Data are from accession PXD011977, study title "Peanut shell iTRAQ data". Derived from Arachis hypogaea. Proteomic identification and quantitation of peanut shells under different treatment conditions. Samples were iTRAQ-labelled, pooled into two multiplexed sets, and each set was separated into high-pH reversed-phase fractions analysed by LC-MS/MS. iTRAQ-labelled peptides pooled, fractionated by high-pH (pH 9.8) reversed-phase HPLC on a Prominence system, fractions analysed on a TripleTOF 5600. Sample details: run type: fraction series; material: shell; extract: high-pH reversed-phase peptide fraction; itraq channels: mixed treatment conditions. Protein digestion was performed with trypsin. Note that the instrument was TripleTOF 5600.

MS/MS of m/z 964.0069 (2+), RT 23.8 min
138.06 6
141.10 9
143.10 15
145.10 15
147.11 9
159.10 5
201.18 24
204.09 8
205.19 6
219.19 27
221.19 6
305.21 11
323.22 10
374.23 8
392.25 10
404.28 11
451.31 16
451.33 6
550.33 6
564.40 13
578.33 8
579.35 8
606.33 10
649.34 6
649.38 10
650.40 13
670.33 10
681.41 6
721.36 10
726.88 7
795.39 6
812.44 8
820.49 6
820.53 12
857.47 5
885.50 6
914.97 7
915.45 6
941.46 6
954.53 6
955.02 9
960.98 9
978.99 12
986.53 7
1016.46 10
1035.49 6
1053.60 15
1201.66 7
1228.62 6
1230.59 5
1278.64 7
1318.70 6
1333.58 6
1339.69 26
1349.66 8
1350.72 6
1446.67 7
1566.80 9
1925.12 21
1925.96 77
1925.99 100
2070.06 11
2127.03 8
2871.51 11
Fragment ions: 550.33 (a2); 578.33 (b2); 681.41 (y3); 812.44 (b4); 885.50 (y5); 941.46 (b5); 986.53 (y6); 1278.64 (y8)
Sequence: [+304.2054]-SWAYETFGTEK[+304.2054]
Estimated confidence: 0.90
Alternative assignments: n/a
Calculated mass: 1925.9985 Da
Mass error: +0.4 ppm
Backbone bonds with an ion: 6 of 10
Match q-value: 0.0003
Precursor neutral mass: 1925.999 Da
Order not shown by the fragments: S1-W2, F7-G8, T9-K11